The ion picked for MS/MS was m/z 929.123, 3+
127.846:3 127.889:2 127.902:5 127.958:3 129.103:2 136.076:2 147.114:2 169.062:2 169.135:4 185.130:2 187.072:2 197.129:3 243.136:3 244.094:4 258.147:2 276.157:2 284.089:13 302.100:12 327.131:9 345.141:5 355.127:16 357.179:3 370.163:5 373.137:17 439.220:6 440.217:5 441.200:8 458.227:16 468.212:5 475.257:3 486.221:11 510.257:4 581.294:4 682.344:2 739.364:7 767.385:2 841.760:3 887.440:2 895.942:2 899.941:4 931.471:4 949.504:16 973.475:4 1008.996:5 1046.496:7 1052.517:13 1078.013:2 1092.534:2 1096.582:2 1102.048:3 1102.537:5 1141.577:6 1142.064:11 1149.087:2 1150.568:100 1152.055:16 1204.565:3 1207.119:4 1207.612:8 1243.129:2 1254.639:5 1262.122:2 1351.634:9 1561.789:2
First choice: EGDALPVSAFSGREDGTFPLGTAAYEK
How sure: firm
Other contenders: none close
Modified residues: none
Elemental formula: C123H185N31O43
Monoisotopic mass: 2784.3243 Da
Explained intensity: 75%
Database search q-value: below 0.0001
Source protein: Pyruvate:ferredoxin oxidoreductase (DEACI_1060, A0A8S0XVN2)
Protein positions: 650-676
Observed mass: 2784.347 Da
Ions assigned: 129.103 -> y1-H2O, 136.076 -> immonium Y, 147.114 -> y1, 169.062 -> b2-H2O, 169.135 -> int(PV-CO), 185.130 -> int(AL), 187.072 -> b2, 197.129 -> int(PV), 244.094 -> int(GDA), 258.147 -> y2-H2O, 276.157 -> y2, 284.089 -> b3-H2O, 302.100 -> b3, 345.141 -> a4, 355.127 -> b4-H2O, 357.179 -> int(GDAL), 373.137 -> b4, 439.220 -> y3, 458.227 -> a5, 468.212 -> b5-H2O, 475.257 -> y9++, 486.221 -> b5, 510.257 -> y4, 581.294 -> y5, 682.344 -> b7, 739.364 -> y7, 899.941 -> y17++, 949.504 -> y9, 973.475 -> y18++, 1008.996 -> y19++, 1052.517 -> b21++, 1096.582 -> y10, 1102.048 -> y21++, 1141.577 -> y22-H2O++, 1142.064 -> y22-NH3++, 1150.568 -> y22++, 1207.119 -> y23++, 1207.612 -> y23++ isotope, 1254.639 -> y12

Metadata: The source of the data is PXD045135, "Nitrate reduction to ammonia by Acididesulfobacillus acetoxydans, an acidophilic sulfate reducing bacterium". Sample origin: Acididesulfobacillus acetoxydans. Recorded for this sample: strain: DSM 29876; material: cells; medium: anoxic basal medium with glycerol and yeast extract; time: mid-exponential phase; treatment: nitrate as electron acceptor (20 mM nitrate). The digesting enzyme was trypsin. Mass spectrometer: Orbitrap Exploris 480. Fragmentation method: HCD.